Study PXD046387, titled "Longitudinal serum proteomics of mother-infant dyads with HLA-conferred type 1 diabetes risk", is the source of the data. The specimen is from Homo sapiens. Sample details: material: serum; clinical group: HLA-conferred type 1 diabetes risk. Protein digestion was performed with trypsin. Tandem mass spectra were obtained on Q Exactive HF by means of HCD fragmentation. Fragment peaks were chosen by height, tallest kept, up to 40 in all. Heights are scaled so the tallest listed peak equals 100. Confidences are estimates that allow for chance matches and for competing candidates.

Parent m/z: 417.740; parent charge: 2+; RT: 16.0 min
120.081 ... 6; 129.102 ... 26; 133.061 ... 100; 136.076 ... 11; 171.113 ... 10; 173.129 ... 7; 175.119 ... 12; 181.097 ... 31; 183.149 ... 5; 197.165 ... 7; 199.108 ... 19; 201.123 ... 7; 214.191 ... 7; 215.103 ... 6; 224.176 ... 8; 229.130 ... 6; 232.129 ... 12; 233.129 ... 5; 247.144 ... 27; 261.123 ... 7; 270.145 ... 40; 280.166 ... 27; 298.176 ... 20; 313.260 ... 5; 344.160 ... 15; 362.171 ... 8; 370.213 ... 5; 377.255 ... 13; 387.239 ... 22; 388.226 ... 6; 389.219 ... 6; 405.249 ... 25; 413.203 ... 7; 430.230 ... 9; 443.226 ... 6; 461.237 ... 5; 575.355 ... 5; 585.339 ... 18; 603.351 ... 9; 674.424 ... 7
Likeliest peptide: KLYPEGK
Reliability: 60%
Lower-ranked matches: something unlisted (40%)
Neutral mass: 833.465 Da
Peak labels: y1-H2O at 129.102, Y immonium at 136.076, a2 at 214.191, b2-H2O at 224.176, a3 at 377.255, b3-H2O at 387.239, b3-NH3 at 388.226, b3 at 405.249, y4-NH3 at 413.203, y4 at 430.230